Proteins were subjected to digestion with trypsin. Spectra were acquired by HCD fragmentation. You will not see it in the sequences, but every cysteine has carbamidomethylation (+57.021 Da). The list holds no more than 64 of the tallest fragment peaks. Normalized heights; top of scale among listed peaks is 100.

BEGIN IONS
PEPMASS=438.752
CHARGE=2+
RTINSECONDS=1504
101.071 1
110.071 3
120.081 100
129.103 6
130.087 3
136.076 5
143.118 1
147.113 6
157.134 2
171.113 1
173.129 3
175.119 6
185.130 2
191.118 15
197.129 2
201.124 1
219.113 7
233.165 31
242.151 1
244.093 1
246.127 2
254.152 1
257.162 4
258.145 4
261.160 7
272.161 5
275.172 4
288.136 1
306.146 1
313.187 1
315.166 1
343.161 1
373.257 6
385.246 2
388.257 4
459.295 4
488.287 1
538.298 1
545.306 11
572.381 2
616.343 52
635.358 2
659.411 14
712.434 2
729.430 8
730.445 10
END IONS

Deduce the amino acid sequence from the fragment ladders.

Precursor m/z = 438.752, charge = 2+, neutral mass = 875.489 Da.

y series (read from the C-terminus; start 19.018, water plus a proton):
y1 175.119: +156.101 = R
y3 373.257: +198.138 = tentatively V + V
y4 488.287: +115.030 = D
y5 545.306: +57.019 = G
y6 616.343: +71.037 = A
y7 729.430: +113.087 = L/I
Step from the last y ion to MH+: 147.07 = F

From these steps alone: FLAGD<gap 198.138>R. Mass does not tell L from I, so L stands for either.

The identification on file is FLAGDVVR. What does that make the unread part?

198.138: VV, 198.137 by calculation
Peptide mass: 875.487 Da (calculated).

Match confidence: high
Peaks accounted for:
y1 175.119
y3 373.257
y4 488.287
y5 545.306
y6 616.343
y7 729.430
b2 261.160
y2-17 257.162
a2 233.165
internal LA-28 157.134
internal LA 185.130
internal LAG 242.151
internal AGD 244.093
internal AGDV 343.161
imm. F 120.081